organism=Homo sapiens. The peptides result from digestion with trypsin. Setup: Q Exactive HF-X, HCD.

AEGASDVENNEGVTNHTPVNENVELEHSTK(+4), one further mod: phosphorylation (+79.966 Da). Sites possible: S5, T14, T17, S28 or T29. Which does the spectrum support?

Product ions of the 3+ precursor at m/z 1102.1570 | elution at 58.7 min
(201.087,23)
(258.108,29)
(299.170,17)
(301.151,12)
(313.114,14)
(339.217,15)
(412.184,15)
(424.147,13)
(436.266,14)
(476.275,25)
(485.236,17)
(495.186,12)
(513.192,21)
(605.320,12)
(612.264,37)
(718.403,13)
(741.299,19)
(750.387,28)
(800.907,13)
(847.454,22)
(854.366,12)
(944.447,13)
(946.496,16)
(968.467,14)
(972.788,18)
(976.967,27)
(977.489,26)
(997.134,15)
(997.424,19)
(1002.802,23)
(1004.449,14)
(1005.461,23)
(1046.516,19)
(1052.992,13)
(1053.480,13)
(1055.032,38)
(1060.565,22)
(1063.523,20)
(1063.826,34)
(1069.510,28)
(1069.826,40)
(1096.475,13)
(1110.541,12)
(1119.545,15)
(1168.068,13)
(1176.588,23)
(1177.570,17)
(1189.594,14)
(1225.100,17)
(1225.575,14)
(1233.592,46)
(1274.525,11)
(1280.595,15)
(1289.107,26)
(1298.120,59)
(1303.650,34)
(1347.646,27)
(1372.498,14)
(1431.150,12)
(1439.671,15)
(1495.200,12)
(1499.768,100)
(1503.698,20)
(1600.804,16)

Checked against y19 2+ at 1055.032, y22 2+ at 1233.592 and y23 2+ at 1298.120: S5 fits, no fit for T14. S5, not T17, is consistent with y19 2+ at 1055.032, y22 2+ at 1233.592 and y23 2+ at 1298.120. The modification must be on S5, not on S28, to fit y22 2+ at 1233.592, y23 2+ at 1298.120 and y13 at 1499.768. It sits on S5: AEGAS(ph)DVENNEGVTNHTPVNENVELEHSTK(+4).

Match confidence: high, 99%
Peak assignments:
201.087: b2
258.108: b3
339.217: y3
476.275: y4
513.192: b6-H3PO4
605.320: y5
612.264: b7-H3PO4
718.403: y6
741.299: b8-H3PO4
750.387: y13 2+
800.907: y14 2+
847.454: y7
854.366: b17-H3PO4 2+
946.496: y8
968.467: y17-NH3 2+
976.967: y17 2+
1046.516: y19-NH3 2+
1055.032: y19 2+
1060.565: y9
1069.510: p-H3PO4 3+
1096.475: p-NH3 3+
1110.541: y20-H2O 2+
1119.545: y20 2+
1168.068: y21-NH3 2+
1176.588: y21 2+
1189.594: y10
1225.100: y22-NH3 2+
1233.592: y22 2+
1289.107: y23-H2O 2+
1298.120: y23 2+
1303.650: y11
1347.646: y24 2+
1439.671: y26-H3PO4 2+
1499.768: y13
1503.698: y28-H3PO4 2+
1600.804: y14